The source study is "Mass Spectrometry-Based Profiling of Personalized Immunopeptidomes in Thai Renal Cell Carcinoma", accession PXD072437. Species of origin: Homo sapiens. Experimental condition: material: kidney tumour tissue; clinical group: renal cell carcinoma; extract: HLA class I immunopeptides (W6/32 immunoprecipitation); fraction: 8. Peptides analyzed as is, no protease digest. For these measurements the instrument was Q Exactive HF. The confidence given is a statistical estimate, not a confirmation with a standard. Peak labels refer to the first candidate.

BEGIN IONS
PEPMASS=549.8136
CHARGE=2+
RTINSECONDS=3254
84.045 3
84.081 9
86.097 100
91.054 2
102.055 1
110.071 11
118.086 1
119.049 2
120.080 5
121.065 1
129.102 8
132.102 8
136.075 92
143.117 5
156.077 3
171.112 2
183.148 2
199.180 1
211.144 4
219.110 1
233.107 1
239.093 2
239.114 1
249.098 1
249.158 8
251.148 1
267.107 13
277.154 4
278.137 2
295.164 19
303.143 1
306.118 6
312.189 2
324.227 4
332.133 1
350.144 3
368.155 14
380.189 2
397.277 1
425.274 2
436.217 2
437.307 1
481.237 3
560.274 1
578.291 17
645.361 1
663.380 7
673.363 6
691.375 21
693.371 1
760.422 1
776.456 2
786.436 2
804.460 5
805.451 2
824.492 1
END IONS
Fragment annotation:
* 132.102 = y1
* 295.164 = y2
* 267.107 = b2
* 368.155 = b3
* 233.107 = b4^2
* 578.291 = b5
* 691.375 = b6
* 804.460 = b7
* 277.154 = y2-18
* 249.098 = b2-18
* 350.144 = b3-18
* 673.363 = b6-18
* 239.114 = a2
* 663.380 = a6
* 183.148 = internal-PL-28
* 211.144 = internal-PL
* 312.189 = internal-TPL
* 324.227 = internal-PLI
* 425.274 = internal-TPLI
* 84.045 = E-18 immonium
* 86.097 = L/I immonium
* 102.055 = E immonium
* 110.071 = H immonium
* 136.075 = Y immonium
Peptide candidates: {"HETPLIIYL": "confident, 99%"}
Modifications: none; Chemical formula: C53H83N11O14; Monoisotopic mass: 1097.6121 Da; Protein: GPI-anchor transamidase component PIGU (PIGU, Q9H490); Species: Homo sapiens; Measured neutral mass: 1097.613 Da